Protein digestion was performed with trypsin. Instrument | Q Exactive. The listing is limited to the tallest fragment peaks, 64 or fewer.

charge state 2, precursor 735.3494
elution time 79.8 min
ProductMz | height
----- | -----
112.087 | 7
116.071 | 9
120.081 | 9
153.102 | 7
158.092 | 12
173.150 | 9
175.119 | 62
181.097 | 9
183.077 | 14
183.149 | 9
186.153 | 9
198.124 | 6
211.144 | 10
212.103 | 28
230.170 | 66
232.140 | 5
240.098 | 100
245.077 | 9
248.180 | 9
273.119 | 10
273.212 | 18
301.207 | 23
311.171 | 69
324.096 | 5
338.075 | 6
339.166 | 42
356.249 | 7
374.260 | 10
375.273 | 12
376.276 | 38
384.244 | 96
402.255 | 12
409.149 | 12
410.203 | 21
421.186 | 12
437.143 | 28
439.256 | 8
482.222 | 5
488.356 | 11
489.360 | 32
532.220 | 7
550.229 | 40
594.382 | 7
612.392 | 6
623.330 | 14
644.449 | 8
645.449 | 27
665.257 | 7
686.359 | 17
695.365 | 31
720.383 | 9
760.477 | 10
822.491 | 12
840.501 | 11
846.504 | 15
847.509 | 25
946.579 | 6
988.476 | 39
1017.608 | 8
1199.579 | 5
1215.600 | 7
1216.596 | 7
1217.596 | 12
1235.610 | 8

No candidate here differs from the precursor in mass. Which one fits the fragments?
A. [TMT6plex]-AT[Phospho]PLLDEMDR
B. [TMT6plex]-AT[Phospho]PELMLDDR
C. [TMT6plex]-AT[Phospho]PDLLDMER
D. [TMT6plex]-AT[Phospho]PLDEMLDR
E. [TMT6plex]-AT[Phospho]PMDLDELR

[TMT6plex]-AT[Phospho]PLLDEMDR, labeled A.

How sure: very strong
Marked peaks: 175.119 is y1 +R | 421.186 is y3 +MD | 550.229 is y4 +E | 665.257 is y5 +D | 988.476 is y8 +PLL | 301.207 is b1 +[TMT6plex]-A | 482.222 is b2 +T[Phospho] | 158.092 is y1-NH3 | 273.119 is y2-NH3 | 532.220 is y4-H2O | 384.244 is b2-H3PO4 | 594.382 is b4-H3PO4 | 822.491 is b6-H3PO4 | 273.212 is a1 | 686.359 is precursor-H3PO4++ | 439.256 is internal-PLLD | 112.087 is imm(R-NH3) | 230.170 is cleaved tag